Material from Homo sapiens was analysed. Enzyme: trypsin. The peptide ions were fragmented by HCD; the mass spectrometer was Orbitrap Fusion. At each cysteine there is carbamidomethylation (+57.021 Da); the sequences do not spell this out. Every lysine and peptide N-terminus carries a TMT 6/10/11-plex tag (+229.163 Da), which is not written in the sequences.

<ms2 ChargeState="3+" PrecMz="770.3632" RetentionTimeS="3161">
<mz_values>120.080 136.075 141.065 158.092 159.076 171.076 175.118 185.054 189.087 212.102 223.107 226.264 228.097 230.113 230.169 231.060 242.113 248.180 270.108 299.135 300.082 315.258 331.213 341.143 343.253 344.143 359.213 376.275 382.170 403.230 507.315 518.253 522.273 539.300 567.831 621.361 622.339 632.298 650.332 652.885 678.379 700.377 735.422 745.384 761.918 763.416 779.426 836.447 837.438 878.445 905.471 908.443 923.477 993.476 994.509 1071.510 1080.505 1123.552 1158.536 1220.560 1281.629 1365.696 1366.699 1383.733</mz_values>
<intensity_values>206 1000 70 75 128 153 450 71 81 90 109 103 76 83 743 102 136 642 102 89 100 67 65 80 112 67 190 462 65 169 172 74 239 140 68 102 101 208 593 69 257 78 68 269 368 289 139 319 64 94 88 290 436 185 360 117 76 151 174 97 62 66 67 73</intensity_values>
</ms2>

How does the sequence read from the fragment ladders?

With m/z 770.3632 and charge 3+, the precursor has a neutral mass of 2308.068 Da.

The y ladder begins at 19.018 (water plus a proton) and is read from the C-terminus:
y1 175.118: +156.100 = R
y3 403.230: +228.112 = a gap consistent with D + L/I, or E + V, or M + P
y4 518.253: +115.023 = D
y5 632.298: +114.045 = N
y6 745.384: +113.086 = L/I
y7 908.443: +163.059 = Y
y8 1071.510: +163.067 = Y
y9 1158.536: +87.026 = S
Taking the last y ion from MH+ leaves 1150.54 = a gap of unknown composition

b series, read from the N-terminus, beginning at a proton (1.007):
b1 359.213: +358.206 = E with the terminal +229.16
b2 522.273: +163.060 = Y
b3 650.332: +128.059 = Q
b4 763.416: +113.084 = L/I
b5 878.445: +115.029 = maybe D
b6 993.476: +115.031 = D
b7 1080.505: +87.029 = S

b 1080.505 plus y 1158.536 differs from the neutral mass plus two protons by 71.04 = A

Result: EYQL<gap 115.029>DSASYYLND<gap 228.112>R, incomplete where a mass is shown. Mass does not tell L from I, so L stands for either.

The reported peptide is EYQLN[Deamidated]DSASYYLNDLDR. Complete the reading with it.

Gap 115.029 -> N[Deamidated] (115.027)
Gap 228.112 -> LD (228.111)
Whole peptide: calculated 2308.070 Da, measured 2308.068.

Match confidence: near certain, 99%
Fragment matches: 136.075 immonium Y | 141.065 SA-H2O internal | 158.092 y1-NH3 | 159.076 SA internal | 175.118 y1 | 230.169 intact tag | 231.060 N[Deamidated]D internal | 331.213 a1 | 344.143 LN[Deamidated]D internal | 359.213 b1 | 403.230 y3 | 518.253 y4 | 522.273 b2 | 622.339 a3 | 632.298 y5 | 650.332 b3 | 735.422 a4 | 745.384 y6 | 763.416 b4 | 878.445 b5 | 908.443 y7 | 993.476 b6 | 1071.510 y8 | 1080.505 b7 | 1158.536 y9 | 1220.560 b9-H2O